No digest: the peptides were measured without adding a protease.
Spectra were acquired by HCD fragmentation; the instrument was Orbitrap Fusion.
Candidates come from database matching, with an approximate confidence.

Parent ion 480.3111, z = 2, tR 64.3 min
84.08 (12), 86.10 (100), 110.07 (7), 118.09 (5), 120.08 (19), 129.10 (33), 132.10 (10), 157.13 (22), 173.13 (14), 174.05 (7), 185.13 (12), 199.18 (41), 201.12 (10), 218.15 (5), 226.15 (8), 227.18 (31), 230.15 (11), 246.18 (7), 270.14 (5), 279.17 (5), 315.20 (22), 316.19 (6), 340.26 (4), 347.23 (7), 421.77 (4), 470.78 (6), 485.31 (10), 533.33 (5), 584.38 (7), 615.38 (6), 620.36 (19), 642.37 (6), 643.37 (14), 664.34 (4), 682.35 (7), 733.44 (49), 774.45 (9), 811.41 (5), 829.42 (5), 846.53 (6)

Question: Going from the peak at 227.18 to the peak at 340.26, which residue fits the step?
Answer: The gap equals 113.08 and corresponds to leucine or isoleucine (L/I), which has a residue mass of 113.08.

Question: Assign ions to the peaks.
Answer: {"118.09": "y1", "246.18": "y2", "347.23": "y3", "533.33": "y5", "620.36": "y6", "733.44": "y7", "846.53": "y8", "227.18": "b2", "340.26": "b3", "421.77": "b8²⁺", "199.18": "a2", "173.13": "int LS-CO", "201.12": "int LS", "230.15": "int TK", "84.08": "Imm-K-NH3", "86.10": "Imm-L/I"}

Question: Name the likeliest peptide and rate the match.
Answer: LLLSSVTKV
Assignment confidence: confident, 99%